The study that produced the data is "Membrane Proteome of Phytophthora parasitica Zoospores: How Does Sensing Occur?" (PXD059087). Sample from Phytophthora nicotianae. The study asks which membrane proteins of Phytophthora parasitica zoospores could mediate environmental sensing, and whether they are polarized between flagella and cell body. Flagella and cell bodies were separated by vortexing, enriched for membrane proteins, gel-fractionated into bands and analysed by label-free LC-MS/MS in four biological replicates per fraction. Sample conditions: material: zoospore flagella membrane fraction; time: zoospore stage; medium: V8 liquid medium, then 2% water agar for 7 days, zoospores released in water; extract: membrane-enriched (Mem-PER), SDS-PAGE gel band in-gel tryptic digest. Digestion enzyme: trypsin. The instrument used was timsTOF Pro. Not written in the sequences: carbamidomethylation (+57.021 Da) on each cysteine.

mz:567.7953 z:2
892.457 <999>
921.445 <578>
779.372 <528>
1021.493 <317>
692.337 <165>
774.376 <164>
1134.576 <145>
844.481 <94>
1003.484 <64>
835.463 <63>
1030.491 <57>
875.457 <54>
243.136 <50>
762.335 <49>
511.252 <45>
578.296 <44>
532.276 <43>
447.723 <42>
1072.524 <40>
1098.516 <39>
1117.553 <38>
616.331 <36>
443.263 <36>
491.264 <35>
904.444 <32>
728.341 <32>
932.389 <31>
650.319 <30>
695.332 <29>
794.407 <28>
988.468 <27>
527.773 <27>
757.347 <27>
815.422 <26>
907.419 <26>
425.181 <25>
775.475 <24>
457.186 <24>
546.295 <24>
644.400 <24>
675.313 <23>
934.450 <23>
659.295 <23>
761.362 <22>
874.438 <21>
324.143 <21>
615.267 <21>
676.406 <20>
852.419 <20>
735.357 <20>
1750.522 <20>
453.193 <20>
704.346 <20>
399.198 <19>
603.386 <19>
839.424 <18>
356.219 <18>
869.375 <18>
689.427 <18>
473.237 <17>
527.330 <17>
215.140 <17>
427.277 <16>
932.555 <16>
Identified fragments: 491.26 (y4), 578.30 (y5 +S), 692.34 (y6 +N), 779.37 (y7 +S), 892.46 (y8 +I), 1021.49 (y9 +E), 511.25 (y9²⁺), 243.14 (b2 +IE), 356.22 (b3 +I), 988.47 (b9), 675.31 (y6-NH3), 761.36 (y7-H2O), 762.34 (y7-NH3), 874.44 (y8-H2O), 1003.48 (y9-H2O), 215.14 (a2), 1134.58 (precursor)
Best match: IEISNSSWAK, very high
Modifications: none
Error: +3.8 ppm
Cleavages seen: 7 of 9
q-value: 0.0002